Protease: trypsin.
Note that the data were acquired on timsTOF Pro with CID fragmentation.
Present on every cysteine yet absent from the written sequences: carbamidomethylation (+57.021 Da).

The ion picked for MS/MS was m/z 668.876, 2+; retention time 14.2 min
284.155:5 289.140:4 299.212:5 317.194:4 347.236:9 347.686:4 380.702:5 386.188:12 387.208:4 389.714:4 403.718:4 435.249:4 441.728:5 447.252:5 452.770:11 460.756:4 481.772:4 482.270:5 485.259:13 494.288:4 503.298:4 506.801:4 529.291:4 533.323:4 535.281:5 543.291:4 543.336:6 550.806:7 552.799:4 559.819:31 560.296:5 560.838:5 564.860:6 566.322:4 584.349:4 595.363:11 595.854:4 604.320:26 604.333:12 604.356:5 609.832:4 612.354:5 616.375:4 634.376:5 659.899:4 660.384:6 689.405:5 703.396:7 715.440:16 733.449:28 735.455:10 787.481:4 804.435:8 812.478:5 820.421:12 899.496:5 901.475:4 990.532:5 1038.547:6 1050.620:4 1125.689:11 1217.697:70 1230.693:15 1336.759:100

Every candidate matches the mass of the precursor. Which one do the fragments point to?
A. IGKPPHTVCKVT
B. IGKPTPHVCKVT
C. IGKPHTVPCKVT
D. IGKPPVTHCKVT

Answer: C
The number of matched b and y ions is 6 for A, 6 for B, 11 for C and 6 for D.

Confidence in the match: 99%
Peak assignments:
299.212: b3
347.236: y3
386.188: int. PCK
485.259: int. VPCK
533.323: b5
559.819: b10++
604.320: y5
634.376: b6
703.396: y6
715.440: b7-H2O
733.449: b7
804.435: y7
990.532: b9
1038.547: y9
1217.697: b11
1336.759: prec